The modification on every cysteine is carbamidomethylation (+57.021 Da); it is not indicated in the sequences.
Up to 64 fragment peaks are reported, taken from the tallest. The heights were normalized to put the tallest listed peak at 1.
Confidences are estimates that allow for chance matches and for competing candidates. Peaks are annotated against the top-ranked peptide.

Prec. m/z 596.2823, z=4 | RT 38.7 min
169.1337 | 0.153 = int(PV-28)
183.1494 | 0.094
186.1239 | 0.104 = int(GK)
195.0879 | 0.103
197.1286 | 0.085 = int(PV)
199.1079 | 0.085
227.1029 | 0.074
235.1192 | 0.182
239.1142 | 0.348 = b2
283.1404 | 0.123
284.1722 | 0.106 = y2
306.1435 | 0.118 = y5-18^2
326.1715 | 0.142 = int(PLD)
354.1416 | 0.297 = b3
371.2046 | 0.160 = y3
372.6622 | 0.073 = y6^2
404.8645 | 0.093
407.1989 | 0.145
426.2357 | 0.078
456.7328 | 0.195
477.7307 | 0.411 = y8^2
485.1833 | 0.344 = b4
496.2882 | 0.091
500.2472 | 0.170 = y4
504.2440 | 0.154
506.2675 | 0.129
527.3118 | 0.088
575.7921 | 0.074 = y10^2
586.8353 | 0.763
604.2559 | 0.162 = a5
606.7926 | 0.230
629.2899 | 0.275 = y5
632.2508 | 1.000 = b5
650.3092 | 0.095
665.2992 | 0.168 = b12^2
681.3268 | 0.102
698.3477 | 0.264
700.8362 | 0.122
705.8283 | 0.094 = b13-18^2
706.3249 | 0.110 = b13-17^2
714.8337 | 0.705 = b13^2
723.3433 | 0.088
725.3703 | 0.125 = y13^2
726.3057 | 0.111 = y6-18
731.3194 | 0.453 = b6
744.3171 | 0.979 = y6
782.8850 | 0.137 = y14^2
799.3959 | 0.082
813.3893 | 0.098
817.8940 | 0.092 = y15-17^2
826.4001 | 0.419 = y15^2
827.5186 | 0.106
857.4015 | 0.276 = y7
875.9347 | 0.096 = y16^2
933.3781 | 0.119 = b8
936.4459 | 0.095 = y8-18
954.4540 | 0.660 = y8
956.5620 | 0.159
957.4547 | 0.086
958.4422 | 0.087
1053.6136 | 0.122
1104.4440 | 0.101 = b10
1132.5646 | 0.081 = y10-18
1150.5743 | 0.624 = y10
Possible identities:
1) THDMFVSDNGKPVPLDEESHK (firm)
Modified residues: none | Calculated monoisotopic mass: 2381.0958 Da | Explained intensity: 70% | Bond coverage: 17 of 20 | Measured neutral mass: 2381.100 Da | Stretches of unproven order: T1-H2, N9-G10, H20-K21

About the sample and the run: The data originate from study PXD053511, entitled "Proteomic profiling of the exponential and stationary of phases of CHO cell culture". Sample origin: Cricetulus griseus. Conditions of this sample: strain: CHO-K1GS (non-antibody producing); material: cell pellet; medium: CD FortiCHO with 4 mM L-glutamine; treatment: cycloheximide before harvest; dose: 100 µg/ml for 5 min; time: 96 h (exponential phase). The enzyme used for digestion was trypsin. The fragmentation method was HCD, and the measurements were made on Orbitrap Eclipse.